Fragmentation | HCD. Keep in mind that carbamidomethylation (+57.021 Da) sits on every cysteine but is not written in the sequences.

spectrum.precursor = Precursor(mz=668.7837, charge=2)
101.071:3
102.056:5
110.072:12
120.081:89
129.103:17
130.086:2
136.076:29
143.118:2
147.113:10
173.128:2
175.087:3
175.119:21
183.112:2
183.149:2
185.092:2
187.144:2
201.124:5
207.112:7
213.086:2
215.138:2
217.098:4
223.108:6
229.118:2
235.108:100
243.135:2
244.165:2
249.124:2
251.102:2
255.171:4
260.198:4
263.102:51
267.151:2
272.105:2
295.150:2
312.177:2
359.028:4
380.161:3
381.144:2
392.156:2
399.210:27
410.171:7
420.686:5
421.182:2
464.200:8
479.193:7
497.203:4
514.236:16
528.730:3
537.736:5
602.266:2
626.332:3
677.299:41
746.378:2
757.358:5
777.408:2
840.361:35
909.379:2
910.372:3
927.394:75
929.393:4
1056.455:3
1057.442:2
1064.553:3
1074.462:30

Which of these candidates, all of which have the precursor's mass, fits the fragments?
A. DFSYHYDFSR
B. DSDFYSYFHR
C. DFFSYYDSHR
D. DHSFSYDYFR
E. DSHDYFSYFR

Choose C, DFFSYYDSHR. The b and y ion matches total 4 for A, 2 for B, 14 for C, 1 for D and 1 for E.

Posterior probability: 99%
Fragment ions: 235.108 a2; 120.081 immonium F; 927.394 y7; 263.102 b2; 677.299 y5; 840.361 y6; 1074.462 y8; 136.076 immonium Y; 399.210 y3; 175.119 y1; 514.236 y4; 110.072 immonium H; 464.200 y7^2; 479.193 b4-H2O; 410.171 b3; 223.108 SY-CO internal; 420.686 y6^2; 537.736 y8^2; 497.203 b4; 910.372 y7-NH3; 1056.455 y8-H2O; 528.730 y8-H2O^2; 909.379 y7-H2O; 312.177 y2; 602.266 y9-H2O^2; 295.150 y2-NH3; 251.102 SY internal; 392.156 b3-H2O; 1057.442 y8-NH3